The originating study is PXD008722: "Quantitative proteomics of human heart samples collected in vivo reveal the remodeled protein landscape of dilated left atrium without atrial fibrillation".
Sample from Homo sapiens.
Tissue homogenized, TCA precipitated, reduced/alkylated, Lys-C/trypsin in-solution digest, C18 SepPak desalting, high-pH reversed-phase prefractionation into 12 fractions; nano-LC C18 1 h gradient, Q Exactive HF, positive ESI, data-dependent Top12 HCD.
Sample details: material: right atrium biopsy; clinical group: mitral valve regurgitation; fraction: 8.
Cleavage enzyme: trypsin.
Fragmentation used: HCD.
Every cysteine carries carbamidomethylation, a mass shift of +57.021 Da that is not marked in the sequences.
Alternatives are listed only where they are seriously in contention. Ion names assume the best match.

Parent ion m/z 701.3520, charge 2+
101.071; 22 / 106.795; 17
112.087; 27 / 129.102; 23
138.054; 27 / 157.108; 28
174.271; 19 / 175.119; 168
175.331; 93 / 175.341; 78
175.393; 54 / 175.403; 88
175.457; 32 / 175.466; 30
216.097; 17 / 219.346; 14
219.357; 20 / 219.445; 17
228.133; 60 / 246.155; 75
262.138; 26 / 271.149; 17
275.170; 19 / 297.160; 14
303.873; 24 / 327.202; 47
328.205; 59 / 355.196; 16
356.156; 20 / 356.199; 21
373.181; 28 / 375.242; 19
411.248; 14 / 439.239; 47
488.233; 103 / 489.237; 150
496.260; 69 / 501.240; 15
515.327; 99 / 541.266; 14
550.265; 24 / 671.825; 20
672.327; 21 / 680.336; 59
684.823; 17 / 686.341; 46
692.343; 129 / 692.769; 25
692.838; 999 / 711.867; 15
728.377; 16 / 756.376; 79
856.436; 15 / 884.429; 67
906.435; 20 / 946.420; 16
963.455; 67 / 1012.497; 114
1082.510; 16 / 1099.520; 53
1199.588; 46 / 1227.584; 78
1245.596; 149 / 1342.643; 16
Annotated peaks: 175.119 y1, 906.435 y7, 963.455 y8, 1245.596 y12, 271.149 b3, 439.239 b5, 496.260 b6, 297.160 b7^2, 756.376 b8, 884.429 b9, 1012.497 b10, 1099.520 b11, 550.265 b11^2, 1227.584 b12, 157.108 y1-18, 373.181 y3-17, 501.240 y4-17, 946.420 y8-17, 1082.510 b11-17, 541.266 b11-18^2, 728.377 a8, 856.436 a9, 1199.588 a12, 692.343 precursor-18^2, 692.838 precursor-17^2, 216.097 int(QS), 101.071 imm(Q), 112.087 imm(R-17)
Peptide: RGGPAGPYQQSQR
Confidence: near certain, 99%
Precursor mass error: -1.0 ppm
Protein's organism: Homo sapiens
Precursor neutral mass: 1400.689 Da